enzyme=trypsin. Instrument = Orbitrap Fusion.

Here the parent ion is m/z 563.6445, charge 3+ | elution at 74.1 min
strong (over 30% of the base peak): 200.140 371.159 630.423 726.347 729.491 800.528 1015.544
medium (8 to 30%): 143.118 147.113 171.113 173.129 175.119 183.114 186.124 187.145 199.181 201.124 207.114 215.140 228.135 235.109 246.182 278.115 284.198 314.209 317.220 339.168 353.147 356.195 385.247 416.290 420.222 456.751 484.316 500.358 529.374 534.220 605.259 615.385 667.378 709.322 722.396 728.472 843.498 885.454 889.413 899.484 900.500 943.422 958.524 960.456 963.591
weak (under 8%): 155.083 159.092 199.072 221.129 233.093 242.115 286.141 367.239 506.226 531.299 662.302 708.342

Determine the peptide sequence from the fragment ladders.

Precursor m/z 563.6445 at 3+ works out to 1687.912 Da neutral mass.

From a start of water plus a proton (19.018), the y ions read from the C-terminal end:
y1 147.113: +128.095 = K
y2 246.182: +99.069 = V
y3 317.220: +71.038 = A
y4 416.290: +99.070 = V
y5 529.374: +113.084 = L/I
y6 630.423: +101.049 = T
y7 729.491: +99.068 = V
y8 800.528: +71.037 = A
y9 963.591: +163.063 = Y
Delta (MH+ - last y): 725.33 = an unread stretch

b ladder as read from the N-terminus, with a proton (1.007) as the base:
b2 228.135: +227.128 = perhaps A + R, or L/I + N, or Q + V (order unknown)
b3 356.195: +128.060 = Q
b 726.347: +370.152 = an unread stretch
b 889.413: +163.066 = Y
b 960.456: +71.043 = A

Reading, N- to C-terminus: <227.128>Q<370.152>YAVTLVAVK (unresolved stretches are given as masses). Mass does not tell L from I, so L stands for either.

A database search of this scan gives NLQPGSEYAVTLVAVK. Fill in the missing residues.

NL accounts for the 227.128 gap (calc. 227.127).
PGSE accounts for the 370.152 gap (calc. 370.149).
Its calculated mass is 1687.914 Da, and the precursor gives 1687.912.

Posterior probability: 0.99
Marked peaks:
143.118	int(AV-28)
147.113	y1
155.083	int(PG)
171.113	int(AV)
173.129	int(VT-28)
183.114	int(VT-18)
187.145	int(TL-28)
200.140	a2
201.124	int(VT)
207.114	int(YA-28)
215.140	int(TL)
228.135	b2
235.109	int(YA)
242.115	int(PGS)
246.182	y2
284.198	int(LVA)
314.209	int(VTL)
317.220	y3
339.168	b3-17
356.195	b3
371.159	int(PGSE)
385.247	int(AVTL)
416.290	y4
529.374	y5
534.220	int(PGSEY)
605.259	int(PGSEYA)
630.423	y6
667.378	y13^2
708.342	b7-18
709.322	b7-17
722.396	y14-18^2
726.347	b7
729.491	y7
800.528	y8
889.413	b8
943.422	b9-17
960.456	b9
963.591	y9